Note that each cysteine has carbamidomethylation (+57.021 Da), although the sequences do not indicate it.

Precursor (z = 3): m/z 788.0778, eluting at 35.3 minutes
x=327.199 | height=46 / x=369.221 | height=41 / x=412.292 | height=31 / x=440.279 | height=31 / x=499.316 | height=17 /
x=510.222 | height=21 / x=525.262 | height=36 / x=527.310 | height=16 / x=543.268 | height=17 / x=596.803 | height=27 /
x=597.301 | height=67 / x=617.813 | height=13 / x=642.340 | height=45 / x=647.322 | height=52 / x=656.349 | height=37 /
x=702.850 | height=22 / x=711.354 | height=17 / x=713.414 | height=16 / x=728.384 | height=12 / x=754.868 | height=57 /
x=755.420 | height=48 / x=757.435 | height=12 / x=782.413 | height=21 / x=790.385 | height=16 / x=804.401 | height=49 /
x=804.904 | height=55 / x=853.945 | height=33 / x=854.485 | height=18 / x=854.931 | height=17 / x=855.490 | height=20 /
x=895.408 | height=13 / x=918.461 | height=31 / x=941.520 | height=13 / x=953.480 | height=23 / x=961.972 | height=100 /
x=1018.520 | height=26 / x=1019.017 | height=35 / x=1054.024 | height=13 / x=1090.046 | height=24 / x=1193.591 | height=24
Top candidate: LAAAISEVVSQTPASTTHTGAPPR
Assignment confidence: 90%
PTMs: none | Error: -7.3 ppm | Explained intensity: 68% | Cleavages seen: 11 of 23 | Measured neutral mass: 2361.212 Da
Fragment matches:
y19 2+ 961.972
y15 2+ 754.868
y16 2+ isotope 804.904
y13 2+ 647.322
y16 2+ 804.401
b8 755.420
b4 327.199
y3 369.221
b7 656.349
y20 2+ isotope 1019.017
y17 2+ 853.945
b5 440.279
y18 2+ 918.461
y12 2+ 596.803
y20 2+ 1018.520
b20-NH3 2+ 953.480
y14-NH3 2+ 702.850
precursor-NH3 3+ 782.413
b9 854.485
y14 2+ 711.354
a6 499.316
b6 527.310
b10 941.520
y21 2+ 1054.024

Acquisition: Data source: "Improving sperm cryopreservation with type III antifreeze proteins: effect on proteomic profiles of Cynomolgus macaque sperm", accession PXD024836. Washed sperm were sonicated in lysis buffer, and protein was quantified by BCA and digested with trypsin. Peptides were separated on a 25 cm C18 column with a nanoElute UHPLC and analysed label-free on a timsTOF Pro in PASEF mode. Experimental condition: organism: Macaca fascicularis; material: sperm. Digested with trypsin. What were the spectra measured on? timsTOF Pro.